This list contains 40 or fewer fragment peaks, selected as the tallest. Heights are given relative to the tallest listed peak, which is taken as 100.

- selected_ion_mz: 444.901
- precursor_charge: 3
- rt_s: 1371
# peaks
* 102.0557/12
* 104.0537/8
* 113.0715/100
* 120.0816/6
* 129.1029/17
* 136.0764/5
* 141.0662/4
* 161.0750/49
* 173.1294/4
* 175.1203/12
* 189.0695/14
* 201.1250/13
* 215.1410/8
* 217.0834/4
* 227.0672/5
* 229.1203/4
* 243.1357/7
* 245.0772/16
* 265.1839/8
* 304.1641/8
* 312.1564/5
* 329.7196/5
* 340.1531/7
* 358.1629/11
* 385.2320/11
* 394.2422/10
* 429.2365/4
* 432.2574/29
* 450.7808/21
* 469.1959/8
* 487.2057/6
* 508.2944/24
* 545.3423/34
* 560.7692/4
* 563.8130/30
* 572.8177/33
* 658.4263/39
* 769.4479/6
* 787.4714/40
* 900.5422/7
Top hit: GMEDIELIKER
Estimated confidence: high
Elemental formula: C56H97N15O20S
Calculated mass: 1331.6755 Da
Share of listed intensity explained: 73%
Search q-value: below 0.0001
Protein match: Uroporphyrinogen decarboxylase (DEACI_1611, A0A8S0W2S8)
Protein positions: 273-283
Species: Acididesulfobacillus acetoxydans
Precursor neutral mass: 1331.681 Da
Stretches of unproven order: G1-M2
Fragment assignments:
m/z 102.0557: E immonium
m/z 104.0537: M immonium
m/z 161.0750: a2
m/z 175.1203: y1
m/z 189.0695: b2
m/z 201.1250: internal DI-CO
m/z 215.1410: internal IE-CO
m/z 217.0834: internal ED-CO
m/z 227.0672: internal ED-H2O
m/z 229.1203: internal DI
m/z 243.1357: internal IE
m/z 245.0772: internal ED
m/z 304.1641: y2
m/z 329.7196: y5^2
m/z 340.1531: internal EDI-H2O
m/z 358.1629: internal EDI
m/z 385.2320: y6-H2O^2
m/z 394.2422: y6^2
m/z 432.2574: y3
m/z 450.7808: y7^2
m/z 487.2057: internal EDIE
m/z 508.2944: y8^2
m/z 545.3423: y4
m/z 563.8130: y9-H2O^2
m/z 572.8177: y9^2
m/z 658.4263: y5
m/z 787.4714: y6
m/z 900.5422: y7

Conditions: This sample is of Acididesulfobacillus acetoxydans origin. The digesting enzyme was trypsin. The spectra come from Orbitrap Exploris 480, and fragmentation was by HCD.